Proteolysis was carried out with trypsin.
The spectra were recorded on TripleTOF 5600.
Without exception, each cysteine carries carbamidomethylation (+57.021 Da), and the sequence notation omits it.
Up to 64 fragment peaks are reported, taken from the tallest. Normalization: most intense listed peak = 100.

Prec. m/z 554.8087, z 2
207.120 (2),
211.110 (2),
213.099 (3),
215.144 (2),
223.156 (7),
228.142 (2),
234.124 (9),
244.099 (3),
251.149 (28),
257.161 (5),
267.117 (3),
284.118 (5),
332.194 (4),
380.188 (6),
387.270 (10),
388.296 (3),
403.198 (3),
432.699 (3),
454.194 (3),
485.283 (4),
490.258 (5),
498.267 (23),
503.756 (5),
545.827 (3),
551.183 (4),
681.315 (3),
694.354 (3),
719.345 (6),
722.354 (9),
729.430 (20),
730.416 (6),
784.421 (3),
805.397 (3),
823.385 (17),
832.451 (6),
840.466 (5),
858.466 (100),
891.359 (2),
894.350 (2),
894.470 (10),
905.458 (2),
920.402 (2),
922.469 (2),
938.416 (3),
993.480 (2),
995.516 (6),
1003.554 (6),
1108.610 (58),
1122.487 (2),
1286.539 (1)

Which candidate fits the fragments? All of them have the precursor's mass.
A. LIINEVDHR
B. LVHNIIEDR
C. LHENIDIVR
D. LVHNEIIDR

Result: C, LHENIDIVR. Matches (b and y ions) = 2 for A, 2 for B, 8 for C and 2 for D.

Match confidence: 98%
Annotated peaks: y3 (387.270) | y6 (729.430) | y7 (858.466) | y8 (995.516) | y8^2 (498.267) | b2 (251.149) | b3 (380.188) | b6 (722.354) | y2-NH3 (257.161) | y7-H2O (840.466) | a2 (223.156) | a6 (694.354) | prec (1108.610)